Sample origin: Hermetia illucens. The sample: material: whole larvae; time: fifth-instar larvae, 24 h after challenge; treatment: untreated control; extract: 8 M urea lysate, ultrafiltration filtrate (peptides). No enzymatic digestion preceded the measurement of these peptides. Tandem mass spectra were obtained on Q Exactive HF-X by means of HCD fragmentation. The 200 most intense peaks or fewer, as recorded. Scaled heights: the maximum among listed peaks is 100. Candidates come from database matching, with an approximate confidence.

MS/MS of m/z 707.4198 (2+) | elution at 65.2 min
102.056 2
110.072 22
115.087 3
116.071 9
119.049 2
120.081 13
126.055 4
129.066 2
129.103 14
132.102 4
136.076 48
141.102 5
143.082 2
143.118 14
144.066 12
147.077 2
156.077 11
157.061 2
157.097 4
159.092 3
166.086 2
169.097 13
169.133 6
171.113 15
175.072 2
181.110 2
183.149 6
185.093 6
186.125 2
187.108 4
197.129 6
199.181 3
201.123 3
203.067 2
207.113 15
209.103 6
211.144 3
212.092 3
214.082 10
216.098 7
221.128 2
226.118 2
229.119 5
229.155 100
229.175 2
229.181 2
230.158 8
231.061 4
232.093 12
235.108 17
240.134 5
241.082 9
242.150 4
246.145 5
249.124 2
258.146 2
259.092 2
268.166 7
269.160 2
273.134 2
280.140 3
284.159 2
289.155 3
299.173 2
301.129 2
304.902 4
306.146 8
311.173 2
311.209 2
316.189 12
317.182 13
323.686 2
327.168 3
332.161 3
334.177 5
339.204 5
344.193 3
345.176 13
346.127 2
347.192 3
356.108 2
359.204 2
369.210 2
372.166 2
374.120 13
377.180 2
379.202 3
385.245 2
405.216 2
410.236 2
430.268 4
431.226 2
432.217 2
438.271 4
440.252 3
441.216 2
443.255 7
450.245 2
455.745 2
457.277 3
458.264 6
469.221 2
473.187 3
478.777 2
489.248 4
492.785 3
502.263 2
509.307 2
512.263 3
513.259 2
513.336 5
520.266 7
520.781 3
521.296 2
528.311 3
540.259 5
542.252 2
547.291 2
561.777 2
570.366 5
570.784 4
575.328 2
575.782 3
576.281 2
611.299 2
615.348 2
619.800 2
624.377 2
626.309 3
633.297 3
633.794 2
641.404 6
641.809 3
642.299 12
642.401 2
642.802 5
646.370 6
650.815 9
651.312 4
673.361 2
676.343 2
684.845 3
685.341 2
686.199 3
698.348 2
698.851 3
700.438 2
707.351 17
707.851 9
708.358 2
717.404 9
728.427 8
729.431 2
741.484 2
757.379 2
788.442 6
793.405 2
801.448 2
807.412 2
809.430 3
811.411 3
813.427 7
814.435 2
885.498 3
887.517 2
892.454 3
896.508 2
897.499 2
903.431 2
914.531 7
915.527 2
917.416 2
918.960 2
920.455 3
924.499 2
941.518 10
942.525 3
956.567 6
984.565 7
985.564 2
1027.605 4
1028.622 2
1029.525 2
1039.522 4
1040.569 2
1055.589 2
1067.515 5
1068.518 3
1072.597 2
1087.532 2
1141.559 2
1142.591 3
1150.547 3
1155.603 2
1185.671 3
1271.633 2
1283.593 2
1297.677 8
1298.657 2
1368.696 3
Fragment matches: 132.102 = y1, 147.077 = a2, 157.061 = b2-H2O, 175.072 = b2, 211.144 = y2-H2O, 214.082 = b3-H2O, 229.155 = y2, 230.158 = y2 isotope, 232.093 = b3, 240.134 = int(SGL-H2O), 258.146 = int(SGL), 316.189 = y3, 317.182 = a4, 327.168 = b4-H2O, 344.193 = int(SQK), 345.176 = b4, 369.210 = y4-H2O, 385.245 = int(LIAS), 430.268 = a5, 440.252 = b5-H2O, 457.277 = int(LSQK), 458.264 = b5, 673.361 = b7, 741.484 = y7, 801.448 = b8, 896.508 = b9-H2O, 897.499 = b9-NH3, 914.531 = b9, 915.527 = b9 isotope, 956.567 = y9, 1027.605 = b10, 1185.671 = b12
Peptide call: SSGLLSQKLIASPL (0.50) / SSGLISQKLIASPL (0.50)
Mass alone cannot separate the I and L versions.
Observed mass: 1412.825 Da